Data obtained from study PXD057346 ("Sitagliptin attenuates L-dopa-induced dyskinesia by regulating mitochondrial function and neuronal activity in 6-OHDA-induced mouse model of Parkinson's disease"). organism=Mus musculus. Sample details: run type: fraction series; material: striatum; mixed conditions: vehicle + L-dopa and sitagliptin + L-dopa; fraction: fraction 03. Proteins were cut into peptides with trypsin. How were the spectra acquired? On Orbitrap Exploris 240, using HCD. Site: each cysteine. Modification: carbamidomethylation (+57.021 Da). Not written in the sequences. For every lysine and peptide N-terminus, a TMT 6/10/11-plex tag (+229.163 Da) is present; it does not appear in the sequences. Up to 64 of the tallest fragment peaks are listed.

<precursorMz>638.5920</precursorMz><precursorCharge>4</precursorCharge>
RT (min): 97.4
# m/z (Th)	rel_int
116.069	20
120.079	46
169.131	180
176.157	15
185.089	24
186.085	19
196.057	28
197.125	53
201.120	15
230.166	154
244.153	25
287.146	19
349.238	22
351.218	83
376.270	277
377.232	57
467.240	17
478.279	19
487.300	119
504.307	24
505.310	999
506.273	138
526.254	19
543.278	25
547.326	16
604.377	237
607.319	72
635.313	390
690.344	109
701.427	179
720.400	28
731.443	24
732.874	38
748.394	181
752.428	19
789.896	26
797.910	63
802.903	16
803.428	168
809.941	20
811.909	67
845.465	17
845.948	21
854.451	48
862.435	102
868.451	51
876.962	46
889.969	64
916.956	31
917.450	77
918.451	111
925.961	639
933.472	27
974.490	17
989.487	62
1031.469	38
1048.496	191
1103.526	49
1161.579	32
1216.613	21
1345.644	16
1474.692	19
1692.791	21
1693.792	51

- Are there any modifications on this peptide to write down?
  No modification to report.

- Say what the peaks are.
  120.08 -> Imm-F | 169.13 -> internal-PV-CO | 186.09 -> internal-NA | 197.13 -> internal-PV | 230.17 -> intact tag | 244.15 -> y2-H2O^2 | 349.24 -> a1 | 351.22 -> y4^2 | 376.27 -> y1 | 377.23 -> b1 | 478.28 -> a2 | 487.30 -> y2-H2O | 505.31 -> y2 | 506.27 -> b2 | 604.38 -> y3 | 607.32 -> a3 | 635.31 -> b3 | 701.43 -> y4 | 720.40 -> a4 | 732.87 -> b10^2 | 748.39 -> b4 | 752.43 -> y11^2 | 802.90 -> b12-H2O^2 | 809.94 -> y12^2 | 811.91 -> b12^2 | 845.47 -> y13^2 | 862.44 -> b5 | 868.45 -> b13^2 | 916.96 -> b14-H2O^2 | 917.45 -> b14-NH3^2 | 925.96 -> b14^2 | 933.47 -> b6 | 974.49 -> b15^2 | 1031.47 -> b7-NH3 | 1048.50 -> b7 | 1161.58 -> b8

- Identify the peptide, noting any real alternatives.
  FEELNADLFRGTLDPVEK
Probability correct: 99%

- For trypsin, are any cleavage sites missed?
  Yes: after R10 (1 in all).

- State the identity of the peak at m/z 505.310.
  Ion: y2. m/z: 505.310. Corresponds to the last 2 residues (EK), charge 1+.